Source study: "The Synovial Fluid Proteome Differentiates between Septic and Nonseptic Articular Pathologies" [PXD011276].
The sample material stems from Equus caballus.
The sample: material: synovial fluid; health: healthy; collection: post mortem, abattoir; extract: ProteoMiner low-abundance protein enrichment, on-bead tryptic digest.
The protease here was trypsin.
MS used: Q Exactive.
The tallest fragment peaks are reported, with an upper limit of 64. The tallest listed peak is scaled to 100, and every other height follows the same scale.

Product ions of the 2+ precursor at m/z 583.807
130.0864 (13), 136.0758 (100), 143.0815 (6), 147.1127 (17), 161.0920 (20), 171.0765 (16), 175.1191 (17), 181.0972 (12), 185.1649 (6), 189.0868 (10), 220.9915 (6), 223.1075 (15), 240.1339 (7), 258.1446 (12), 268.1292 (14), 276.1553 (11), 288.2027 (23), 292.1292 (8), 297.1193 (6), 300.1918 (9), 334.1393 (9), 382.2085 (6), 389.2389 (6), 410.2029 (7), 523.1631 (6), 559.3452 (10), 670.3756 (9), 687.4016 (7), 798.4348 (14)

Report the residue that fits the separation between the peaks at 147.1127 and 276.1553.
Delta = 129.0426; match: glutamate (E) (residue mass 129.0426).

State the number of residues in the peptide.
Residue count: 10.

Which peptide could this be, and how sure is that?
1. TSYQQGLIEK | 0.99

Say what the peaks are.
130.0864 -> y(1)-NH3; 136.0758 -> Imm-Y; 147.1127 -> y(1); 161.0920 -> a(2); 171.0765 -> b(2)-H2O; 189.0868 -> b(2); 258.1446 -> y(2)-H2O; 276.1553 -> y(2); 292.1292 -> int(YQ); 334.1393 -> b(3)-H2O; 389.2389 -> y(3); 559.3452 -> y(5); 670.3756 -> y(6)-NH3; 687.4016 -> y(6); 798.4348 -> y(7)-NH3